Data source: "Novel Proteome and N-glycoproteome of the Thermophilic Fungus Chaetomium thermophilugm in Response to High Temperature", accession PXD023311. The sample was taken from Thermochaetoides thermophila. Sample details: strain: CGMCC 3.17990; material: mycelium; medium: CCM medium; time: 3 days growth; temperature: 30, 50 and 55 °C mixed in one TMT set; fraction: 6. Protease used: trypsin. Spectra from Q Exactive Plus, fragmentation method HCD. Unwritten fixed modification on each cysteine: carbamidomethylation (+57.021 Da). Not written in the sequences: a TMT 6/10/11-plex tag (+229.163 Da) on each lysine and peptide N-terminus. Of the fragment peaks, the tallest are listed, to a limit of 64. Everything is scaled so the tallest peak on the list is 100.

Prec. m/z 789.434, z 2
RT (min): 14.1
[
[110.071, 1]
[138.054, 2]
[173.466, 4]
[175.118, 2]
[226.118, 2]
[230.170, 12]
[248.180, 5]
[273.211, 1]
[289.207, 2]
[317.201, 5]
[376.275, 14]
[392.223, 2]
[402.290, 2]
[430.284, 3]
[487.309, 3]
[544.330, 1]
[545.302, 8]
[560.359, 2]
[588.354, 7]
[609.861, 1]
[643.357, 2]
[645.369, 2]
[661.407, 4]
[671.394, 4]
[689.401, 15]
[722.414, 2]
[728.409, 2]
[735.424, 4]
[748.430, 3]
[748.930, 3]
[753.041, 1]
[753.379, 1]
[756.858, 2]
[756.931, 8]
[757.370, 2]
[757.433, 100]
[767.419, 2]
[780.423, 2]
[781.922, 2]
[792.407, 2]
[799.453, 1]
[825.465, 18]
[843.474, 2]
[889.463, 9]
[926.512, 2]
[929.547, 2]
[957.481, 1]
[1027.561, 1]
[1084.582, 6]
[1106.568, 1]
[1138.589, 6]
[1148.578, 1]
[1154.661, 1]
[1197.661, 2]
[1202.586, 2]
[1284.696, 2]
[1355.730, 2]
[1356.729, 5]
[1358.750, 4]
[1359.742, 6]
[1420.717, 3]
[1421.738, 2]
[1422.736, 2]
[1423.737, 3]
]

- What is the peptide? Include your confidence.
  1. SLGTTPGPM[Oxidation]DK, probability 0.99

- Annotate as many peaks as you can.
  y1 = 376.28 | y5 = 792.41 | y6 = 889.46 | y9 = 1148.58 | b1 = 317.20 | b2 = 430.28 | b3 = 487.31 | b4 = 588.35 | b5 = 689.40 | b7 = 843.47 | b10 = 1202.59 | y5-64 = 728.41 | y7-64 = 926.51 | y8-64 = 1027.56 | y9-64 = 1084.58 | y10-64 = 1197.66 | b5-18 = 671.39 | b7-18 = 825.47 | b10-64 = 1138.59 | a1 = 289.21 | a2 = 402.29 | a4 = 560.36 | a5 = 661.41 | precursor-64^2+ = 757.43 | precursor-18^2+ = 780.42 | cleaved tag = 230.17